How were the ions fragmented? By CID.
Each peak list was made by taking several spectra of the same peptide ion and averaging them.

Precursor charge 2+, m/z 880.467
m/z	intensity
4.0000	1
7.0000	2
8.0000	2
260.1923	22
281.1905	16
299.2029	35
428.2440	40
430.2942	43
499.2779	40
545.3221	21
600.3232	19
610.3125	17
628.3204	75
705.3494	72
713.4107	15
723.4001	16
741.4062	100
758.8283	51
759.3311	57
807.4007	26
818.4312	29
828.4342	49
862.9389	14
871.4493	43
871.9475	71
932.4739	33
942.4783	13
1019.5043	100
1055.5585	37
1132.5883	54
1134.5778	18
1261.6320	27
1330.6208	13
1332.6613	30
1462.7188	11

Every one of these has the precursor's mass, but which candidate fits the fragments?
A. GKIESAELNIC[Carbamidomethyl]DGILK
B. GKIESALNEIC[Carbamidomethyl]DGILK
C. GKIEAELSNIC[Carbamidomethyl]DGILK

It's C: GKIEAELSNIC[Carbamidomethyl]DGILK. Compare the matched b and y ions: 14 for A, 12 for B and 20 for C.

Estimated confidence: secure
Assigned peaks:
y2 260.1923
b3-H2O 281.1905
b3 299.2029
b4 428.2440
y4 430.2942
b5 499.2779
y5 545.3221
a6 600.3232
b6-H2O 610.3125
b6 628.3204
y6 705.3494
a7 713.4107
b7-H2O 723.4001
b7 741.4062
b15++ 807.4007
y7 818.4312
b8 828.4342
prec-H2O++ 871.4493
prec-NH3++ 871.9475
y8 932.4739
b9 942.4783
y9 1019.5043
b10 1055.5585
y10 1132.5883
y11 1261.6320
b12 1330.6208
y12 1332.6613